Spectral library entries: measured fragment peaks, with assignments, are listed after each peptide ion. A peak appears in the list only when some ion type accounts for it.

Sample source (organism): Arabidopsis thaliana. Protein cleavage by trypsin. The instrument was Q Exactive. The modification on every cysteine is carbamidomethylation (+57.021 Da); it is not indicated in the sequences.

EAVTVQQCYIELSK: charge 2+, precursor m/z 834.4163
129.103 63 "y1-H2O"
136.076 17 "immonium Y"
147.113 22 "y1"
173.092 53 "a2"
173.129 42 "int(VT-CO)"
183.076 16 "b2-H2O"
183.113 13 "int(VT-H2O)"
201.087 100 "b2"
201.123 41 "int(VT)"
216.134 12 "y2-H2O"
228.134 8 "int(VQ)"
234.145 22 "y2"
257.123 13 "int(QQ)"
300.156 12 "b3"
347.228 11 "y3"
383.191 92 "b4-H2O"
401.203 13 "b4"
417.154 3 "int(QQC)"
458.259 3 "y4-H2O"
476.270 27 "y4"
482.262 15 "b5-H2O"
589.360 19 "y5"
752.412 18 "y6"
912.450 26 "y7"
1023.492 12 "y8-NH3"
1168.565 37 "y9"
1267.640 12 "y10"
1368.684 21 "y11"
Conf.: confident, 99%

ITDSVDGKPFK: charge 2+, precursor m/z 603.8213
84.082 24 "immonium K-NH3"
86.097 100 "immonium L/I"
120.082 1 "immonium F"
129.103 41 "y1-H2O"
130.086 10 "y1-NH3"
147.113 17 "y1"
186.125 9 "int(GK)"
187.144 25 "a2"
189.087 4 "int(TD-CO)"
197.128 4 "b2-H2O"
203.067 5 "int(DS)"
215.139 16 "b2"
217.082 8 "int(TD)"
217.134 3 "int(PF-CO)"
245.128 3 "int(PF)"
286.103 5 "int(TDS-H2O)"
294.180 2 "y2"
301.149 9 "int(DGK)"
304.116 3 "int(TDS)"
391.235 30 "y3"
576.355 14 "y5"
691.380 15 "y6"
877.472 9 "y8"
992.503 15 "y9"
1093.555 9 "y10"
Conf.: confident, 99%

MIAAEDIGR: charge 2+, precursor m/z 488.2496
86.097 32 "immonium L/I"
104.053 28 "immonium M"
112.087 2 "immonium R-NH3"
115.087 3 "int(AA-CO)"
143.081 3 "int(AA)"
175.119 10 "y1"
215.113 3 "y2-NH3"
217.137 100 "a2"
232.140 3 "y2"
245.132 18 "b2"
316.170 5 "b3"
345.224 26 "y3"
387.152 3 "int(AAED)"
460.254 5 "y4"
589.294 8 "y5"
660.331 16 "y6"
731.365 73 "y7"
844.450 5 "y8"
Conf.: confident, 99%